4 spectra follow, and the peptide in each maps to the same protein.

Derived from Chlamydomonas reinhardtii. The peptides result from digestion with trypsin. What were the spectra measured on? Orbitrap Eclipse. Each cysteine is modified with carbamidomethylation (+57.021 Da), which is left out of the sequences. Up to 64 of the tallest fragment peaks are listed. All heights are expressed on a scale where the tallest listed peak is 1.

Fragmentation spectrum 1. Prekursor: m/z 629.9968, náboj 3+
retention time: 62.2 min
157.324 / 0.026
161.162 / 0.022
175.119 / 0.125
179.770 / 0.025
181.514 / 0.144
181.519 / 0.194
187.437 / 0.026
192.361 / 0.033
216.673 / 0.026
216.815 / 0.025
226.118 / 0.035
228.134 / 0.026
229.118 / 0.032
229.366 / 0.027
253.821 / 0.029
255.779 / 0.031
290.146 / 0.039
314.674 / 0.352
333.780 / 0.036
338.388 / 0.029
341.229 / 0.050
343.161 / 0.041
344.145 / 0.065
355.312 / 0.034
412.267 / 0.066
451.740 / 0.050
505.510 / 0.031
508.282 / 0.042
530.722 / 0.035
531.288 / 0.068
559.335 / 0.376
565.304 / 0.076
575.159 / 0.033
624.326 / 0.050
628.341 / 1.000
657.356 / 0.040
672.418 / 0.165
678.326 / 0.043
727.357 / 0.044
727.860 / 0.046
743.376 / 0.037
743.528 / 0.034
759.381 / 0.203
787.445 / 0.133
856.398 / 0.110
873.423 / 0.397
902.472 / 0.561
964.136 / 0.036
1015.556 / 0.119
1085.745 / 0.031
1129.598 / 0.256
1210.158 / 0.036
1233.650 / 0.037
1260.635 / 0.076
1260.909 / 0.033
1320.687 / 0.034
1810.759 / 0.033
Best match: RAIAFIDDLNMPQLDR, probability 99%
Annotation:
157.324 / 0.026 none
161.162 / 0.022 none
175.119 / 0.125 y1
179.770 / 0.025 none
181.514 / 0.144 none
181.519 / 0.194 none
187.437 / 0.026 none
192.361 / 0.033 none
216.673 / 0.026 none
216.815 / 0.025 none
226.118 / 0.035 int(PQ)
228.134 / 0.026 int(LN)
229.118 / 0.032 int(ID)
229.366 / 0.027 none
253.821 / 0.029 none
255.779 / 0.031 none
290.146 / 0.039 y2
314.674 / 0.352 y5^2+
333.780 / 0.036 none
338.388 / 0.029 none
341.229 / 0.050 b3
343.161 / 0.041 int(DLN)
344.145 / 0.065 int(IDD)
355.312 / 0.034 none
412.267 / 0.066 b4
451.740 / 0.050 b8^2+
505.510 / 0.031 none
508.282 / 0.042 b9^2+
530.722 / 0.035 none
531.288 / 0.068 y4
559.335 / 0.376 b5
565.304 / 0.076 b10^2+
575.159 / 0.033 none
624.326 / 0.050 p-NH3^3+
628.341 / 1.000 y5
657.356 / 0.040 none
672.418 / 0.165 b6
678.326 / 0.043 none
727.357 / 0.044 none
727.860 / 0.046 none
743.376 / 0.037 b13^2+
743.528 / 0.034 none
759.381 / 0.203 y6
787.445 / 0.133 b7
856.398 / 0.110 y7-NH3
873.423 / 0.397 y7
902.472 / 0.561 b8
964.136 / 0.036 none
1015.556 / 0.119 b9
1085.745 / 0.031 none
1129.598 / 0.256 b10
1210.158 / 0.036 none
1233.650 / 0.037 none
1260.635 / 0.076 b11
1260.909 / 0.033 none
1320.687 / 0.034 none
1810.759 / 0.033 none

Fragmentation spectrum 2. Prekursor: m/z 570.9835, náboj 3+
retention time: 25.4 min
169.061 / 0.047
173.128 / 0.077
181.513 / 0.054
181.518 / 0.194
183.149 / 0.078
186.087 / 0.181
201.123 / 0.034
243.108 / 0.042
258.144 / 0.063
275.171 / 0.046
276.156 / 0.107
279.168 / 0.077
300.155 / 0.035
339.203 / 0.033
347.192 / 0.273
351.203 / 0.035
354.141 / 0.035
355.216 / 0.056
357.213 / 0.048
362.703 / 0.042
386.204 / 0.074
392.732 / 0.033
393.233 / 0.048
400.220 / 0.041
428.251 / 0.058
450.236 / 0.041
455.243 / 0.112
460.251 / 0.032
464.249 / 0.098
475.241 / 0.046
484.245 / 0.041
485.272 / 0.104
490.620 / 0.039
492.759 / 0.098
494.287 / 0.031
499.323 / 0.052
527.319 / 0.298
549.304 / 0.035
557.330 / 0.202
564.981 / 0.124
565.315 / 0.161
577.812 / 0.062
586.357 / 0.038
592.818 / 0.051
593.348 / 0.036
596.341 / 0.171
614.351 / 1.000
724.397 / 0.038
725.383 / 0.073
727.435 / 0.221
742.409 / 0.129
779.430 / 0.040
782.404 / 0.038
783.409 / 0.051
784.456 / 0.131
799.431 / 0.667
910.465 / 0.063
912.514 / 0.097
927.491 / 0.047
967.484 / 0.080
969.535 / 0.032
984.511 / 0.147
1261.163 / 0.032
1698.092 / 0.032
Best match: KVEAVSLGQGQGPIAEK, probability 99%
Annotation:
169.061 / 0.047 none
173.128 / 0.077 int(SL-CO)
181.513 / 0.054 none
181.518 / 0.194 none
183.149 / 0.078 none
186.087 / 0.181 int(GQ)
201.123 / 0.034 int(SL)
243.108 / 0.042 int(GQG)
258.144 / 0.063 y2-H2O
275.171 / 0.046 none
276.156 / 0.107 y2
279.168 / 0.077 y5^2+
300.155 / 0.035 int(VEA)
339.203 / 0.033 b3-H2O
347.192 / 0.273 y3
351.203 / 0.035 none
354.141 / 0.035 none
355.216 / 0.056 b7-H2O^2+
357.213 / 0.048 b3
362.703 / 0.042 y7-H2O^2+
386.204 / 0.074 int(SLGQ)
392.732 / 0.033 b8^2+
393.233 / 0.048 none
400.220 / 0.041 y8^2+
428.251 / 0.058 b4
450.236 / 0.041 none
455.243 / 0.112 y9-H2O^2+
460.251 / 0.032 none
464.249 / 0.098 y9^2+
475.241 / 0.046 none
484.245 / 0.041 y10-NH3^2+
485.272 / 0.104 b10^2+
490.620 / 0.039 none
492.759 / 0.098 y10^2+
494.287 / 0.031 none
499.323 / 0.052 a5
527.319 / 0.298 b5
549.304 / 0.035 b11^2+
557.330 / 0.202 y5
564.981 / 0.124 p-H2O^3+
565.315 / 0.161 p-H2O^3+ isotope
577.812 / 0.062 b12^2+
586.357 / 0.038 a6
592.818 / 0.051 y12^2+
593.348 / 0.036 none
596.341 / 0.171 b6-H2O
614.351 / 1.000 b6
724.397 / 0.038 y7-H2O
725.383 / 0.073 y7-NH3
727.435 / 0.221 b7
742.409 / 0.129 y7
779.430 / 0.040 none
782.404 / 0.038 y8-NH3
783.409 / 0.051 y16-NH3^2+
784.456 / 0.131 b8
799.431 / 0.667 y8
910.465 / 0.063 y9-NH3
912.514 / 0.097 b9
927.491 / 0.047 y9
967.484 / 0.080 y10-NH3
969.535 / 0.032 b10
984.511 / 0.147 y10
1261.163 / 0.032 none
1698.092 / 0.032 none

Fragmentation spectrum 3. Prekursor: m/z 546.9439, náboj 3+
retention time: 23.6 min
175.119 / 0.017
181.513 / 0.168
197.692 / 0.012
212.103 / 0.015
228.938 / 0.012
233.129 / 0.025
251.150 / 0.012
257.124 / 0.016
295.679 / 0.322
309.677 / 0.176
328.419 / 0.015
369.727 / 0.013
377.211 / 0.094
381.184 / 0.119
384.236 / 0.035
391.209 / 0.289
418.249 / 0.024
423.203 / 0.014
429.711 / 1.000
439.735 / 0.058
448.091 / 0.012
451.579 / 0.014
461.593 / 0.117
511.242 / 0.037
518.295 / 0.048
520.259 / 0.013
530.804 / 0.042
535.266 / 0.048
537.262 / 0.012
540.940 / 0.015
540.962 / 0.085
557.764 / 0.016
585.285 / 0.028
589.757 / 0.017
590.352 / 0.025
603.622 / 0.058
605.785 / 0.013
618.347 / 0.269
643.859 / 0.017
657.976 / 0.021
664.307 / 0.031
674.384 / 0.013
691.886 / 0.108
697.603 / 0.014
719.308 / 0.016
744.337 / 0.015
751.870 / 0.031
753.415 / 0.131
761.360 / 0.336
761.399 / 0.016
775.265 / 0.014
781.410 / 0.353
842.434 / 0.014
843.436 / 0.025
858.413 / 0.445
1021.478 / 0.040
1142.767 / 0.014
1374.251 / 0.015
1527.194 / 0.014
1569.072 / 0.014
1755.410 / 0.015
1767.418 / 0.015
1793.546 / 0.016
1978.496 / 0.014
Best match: LRNPHYPPEVCTR, probability 99%
Annotation:
175.119 / 0.017 y1
181.513 / 0.168 none
197.692 / 0.012 none
212.103 / 0.015 int(NP)
228.938 / 0.012 none
233.129 / 0.025 none
251.150 / 0.012 none
257.124 / 0.016 none
295.679 / 0.322 none
309.677 / 0.176 b5^2+
328.419 / 0.015 none
369.727 / 0.013 none
377.211 / 0.094 none
381.184 / 0.119 y6^2+
384.236 / 0.035 b3
391.209 / 0.289 b6^2+
418.249 / 0.024 none
423.203 / 0.014 none
429.711 / 1.000 y7^2+
439.735 / 0.058 b7^2+
448.091 / 0.012 none
451.579 / 0.014 none
461.593 / 0.117 none
511.242 / 0.037 y8^2+
518.295 / 0.048 none
520.259 / 0.013 none
530.804 / 0.042 none
535.266 / 0.048 y4
537.262 / 0.012 none
540.940 / 0.015 p-H2O^3+
540.962 / 0.085 none
557.764 / 0.016 none
585.285 / 0.028 none
589.757 / 0.017 none
590.352 / 0.025 a5
603.622 / 0.058 none
605.785 / 0.013 none
618.347 / 0.269 b5
643.859 / 0.017 none
657.976 / 0.021 none
664.307 / 0.031 y5
674.384 / 0.013 none
691.886 / 0.108 none
697.603 / 0.014 none
719.308 / 0.016 none
744.337 / 0.015 y6-NH3
751.870 / 0.031 none
753.415 / 0.131 a6
761.360 / 0.336 y6
761.399 / 0.016 none
775.265 / 0.014 none
781.410 / 0.353 b6
842.434 / 0.014 none
843.436 / 0.025 none
858.413 / 0.445 y7
1021.478 / 0.040 y8
1142.767 / 0.014 none
1374.251 / 0.015 none
1527.194 / 0.014 none
1569.072 / 0.014 none
1755.410 / 0.015 none
1767.418 / 0.015 none
1793.546 / 0.016 none
1978.496 / 0.014 none

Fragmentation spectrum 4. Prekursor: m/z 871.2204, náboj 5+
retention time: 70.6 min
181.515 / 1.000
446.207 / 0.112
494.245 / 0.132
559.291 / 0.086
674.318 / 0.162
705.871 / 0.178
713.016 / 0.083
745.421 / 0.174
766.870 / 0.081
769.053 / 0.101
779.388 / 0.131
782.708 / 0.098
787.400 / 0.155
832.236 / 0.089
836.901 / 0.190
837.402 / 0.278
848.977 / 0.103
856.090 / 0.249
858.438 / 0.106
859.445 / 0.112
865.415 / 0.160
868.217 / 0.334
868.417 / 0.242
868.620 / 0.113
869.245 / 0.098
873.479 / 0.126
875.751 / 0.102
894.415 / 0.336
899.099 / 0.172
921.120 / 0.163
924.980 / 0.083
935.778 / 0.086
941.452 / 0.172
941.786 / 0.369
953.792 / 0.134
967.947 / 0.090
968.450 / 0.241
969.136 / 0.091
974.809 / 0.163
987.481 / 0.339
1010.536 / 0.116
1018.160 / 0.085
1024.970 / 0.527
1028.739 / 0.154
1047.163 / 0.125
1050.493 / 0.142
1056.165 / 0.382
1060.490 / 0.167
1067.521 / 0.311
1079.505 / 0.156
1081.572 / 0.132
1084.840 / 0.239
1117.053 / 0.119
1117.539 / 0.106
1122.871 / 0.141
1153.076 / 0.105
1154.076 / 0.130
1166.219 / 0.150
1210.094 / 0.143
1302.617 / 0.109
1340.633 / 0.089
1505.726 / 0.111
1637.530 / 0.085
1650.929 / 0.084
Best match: DKMALDLAELSDEVQAFKEVANFDDM[+15.9949]SELAHQGESLLAR, probability 99%
Annotation:
181.515 / 1.000 none
446.207 / 0.112 b4
494.245 / 0.132 b9^2+
559.291 / 0.086 b5
674.318 / 0.162 b6
705.871 / 0.178 y13^2+
713.016 / 0.083 none
745.421 / 0.174 y7
766.870 / 0.081 none
769.053 / 0.101 none
779.388 / 0.131 y14^2+
782.708 / 0.098 none
787.400 / 0.155 b7
832.236 / 0.089 none
836.901 / 0.190 y15^2+
837.402 / 0.278 y15^2+ isotope
848.977 / 0.103 none
856.090 / 0.249 none
858.438 / 0.106 b8
859.445 / 0.112 b8 isotope
865.415 / 0.160 b16^2+
868.217 / 0.334 none
868.417 / 0.242 none
868.620 / 0.113 none
869.245 / 0.098 none
873.479 / 0.126 y8
875.751 / 0.102 none
894.415 / 0.336 y16^2+
899.099 / 0.172 none
921.120 / 0.163 none
924.980 / 0.083 none
935.778 / 0.086 none
941.452 / 0.172 y25^3+
941.786 / 0.369 y25^3+ isotope
953.792 / 0.134 none
967.947 / 0.090 y17^2+
968.450 / 0.241 none
969.136 / 0.091 none
974.809 / 0.163 none
987.481 / 0.339 b9
1010.536 / 0.116 y9
1018.160 / 0.085 none
1024.970 / 0.527 y18^2+
1028.739 / 0.154 none
1047.163 / 0.125 none
1050.493 / 0.142 none
1056.165 / 0.382 none
1060.490 / 0.167 y19^2+
1067.521 / 0.311 b19^2+
1079.505 / 0.156 none
1081.572 / 0.132 y10
1084.840 / 0.239 y29^3+
1117.053 / 0.119 b20^2+
1117.539 / 0.106 none
1122.871 / 0.141 none
1153.076 / 0.105 none
1154.076 / 0.130 none
1166.219 / 0.150 none
1210.094 / 0.143 none
1302.617 / 0.109 b12
1340.633 / 0.089 b24^2+
1505.726 / 0.111 none
1637.530 / 0.085 none
1650.929 / 0.084 none

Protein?
Uncharacterized protein (CHLRE_12g555950v5, A0A2K3D5V4).